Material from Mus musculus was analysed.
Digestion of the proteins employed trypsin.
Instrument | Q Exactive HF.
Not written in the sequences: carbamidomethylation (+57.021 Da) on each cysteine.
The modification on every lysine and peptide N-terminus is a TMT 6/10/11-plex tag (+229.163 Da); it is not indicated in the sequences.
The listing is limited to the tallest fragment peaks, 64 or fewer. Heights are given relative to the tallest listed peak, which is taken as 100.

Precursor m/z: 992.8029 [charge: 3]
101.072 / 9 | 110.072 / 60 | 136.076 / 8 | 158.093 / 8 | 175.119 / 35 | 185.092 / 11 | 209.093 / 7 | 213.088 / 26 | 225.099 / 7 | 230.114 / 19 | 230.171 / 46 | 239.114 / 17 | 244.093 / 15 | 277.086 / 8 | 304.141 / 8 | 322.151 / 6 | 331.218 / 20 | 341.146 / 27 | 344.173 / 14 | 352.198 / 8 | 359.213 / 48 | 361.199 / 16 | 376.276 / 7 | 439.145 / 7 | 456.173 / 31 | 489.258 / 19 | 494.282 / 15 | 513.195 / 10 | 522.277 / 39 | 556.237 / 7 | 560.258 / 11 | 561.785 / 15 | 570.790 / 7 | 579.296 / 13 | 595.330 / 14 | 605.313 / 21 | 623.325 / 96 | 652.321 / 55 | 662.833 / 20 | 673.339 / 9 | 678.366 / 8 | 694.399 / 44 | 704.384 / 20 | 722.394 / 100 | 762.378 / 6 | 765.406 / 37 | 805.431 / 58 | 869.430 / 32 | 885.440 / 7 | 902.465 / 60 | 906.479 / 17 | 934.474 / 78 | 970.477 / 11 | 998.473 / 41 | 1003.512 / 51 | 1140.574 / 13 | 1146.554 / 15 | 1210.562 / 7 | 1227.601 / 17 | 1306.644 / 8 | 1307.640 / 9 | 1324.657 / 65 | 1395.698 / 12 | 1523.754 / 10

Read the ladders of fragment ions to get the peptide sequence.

Precursor at m/z 992.8029 and 3+, hence neutral mass 2975.387 Da.

Series: y; read from: C-terminus; start: water plus a proton (19.018):
y1 175.119: +156.101 = R
y2 361.199: +186.080 = W
y3 489.258: +128.059 = Q
y4 652.321: +163.063 = Y
y5 765.406: +113.085 = L/I
y6 902.465: +137.059 = H
y7 1003.512: +101.047 = T
y8 1140.574: +137.062 = H
y9 1227.601: +87.027 = S
y10 1324.657: +97.056 = P
y11 1395.698: +71.041 = A
y ion 1523.754: +128.056 = a gap that fits Q, or A + G (order open)
Mass difference, last y ion to MH+: 1452.64 = a stretch that the mass alone does not identify

b ions, from the N-terminus, starting at a proton (1.007):
b1 359.213: +358.206 = E with the terminal +229.16
b2 522.277: +163.064 = Y
b3 623.325: +101.048 = T
b4 722.394: +99.069 = V
b5 869.430: +147.036 = M(+15.99)
b6 998.473: +129.043 = E
b8 1210.562: +212.089 = a gap that fits D + P (order open)

From b 1210.562, y 1523.754 and the neutral mass: 243.09 = a gap that fits D + Q, or E + N, or G + W (order open)

So far the sequence reads EYTVM(+15.99)E<gap 212.089><gap 243.09><gap 128.056>APSHTHLYQWR, with masses in place of the unread parts. I and L are not distinguished.

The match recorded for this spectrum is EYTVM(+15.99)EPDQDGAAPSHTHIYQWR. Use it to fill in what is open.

PD accounts for the 212.089 gap (calc. 212.080).
QD accounts for the 243.09 gap (calc. 243.086).
GA accounts for the 128.056 gap (calc. 128.059).
The peptide's calculated mass is 2975.371 Da.

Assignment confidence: very high
Ion assignments: 101.072: imm Q, 110.072: imm H, 136.076: imm Y, 158.093: y1-NH3, 175.119: y1, 185.092: internal-PS, 213.088: internal-PD, 225.099: internal-SH, 230.171: intact tag, 239.114: internal-HT, 244.093: internal-DQ, 277.086: internal-M(+15.99)E, 304.141: internal-PSH-H2O, 322.151: internal-PSH, 331.218: a1, 341.146: internal-PDQ, 344.173: y2-NH3, 352.198: internal-THI, 359.213: b1, 361.199: y2, 456.173: internal-PDQD, 489.258: y3, 494.282: a2, 513.195: internal-PDQDG, 522.277: b2, 560.258: internal-PSHTH, 561.785: y8-H2O^2, 570.790: y8^2, 595.330: a3, 605.313: b3-H2O, 623.325: b3, 652.321: y4, 662.833: y10^2, 673.339: internal-PSHTHI, 694.399: a4, 704.384: b4-H2O, 722.394: b4, 762.378: y13^2, 765.406: y5, 805.431: b5-CH4SO, 869.430: b5, 885.440: y6-NH3, 902.465: y6, 934.474: b6-CH4SO, 970.477: a6, 998.473: b6, 1003.512: y7, 1140.574: y8, 1146.554: b8-CH4SO, 1210.562: b8, 1227.601: y9, 1306.644: y10-H2O, 1307.640: y10-NH3, 1324.657: y10, 1395.698: y11, 1523.754: y13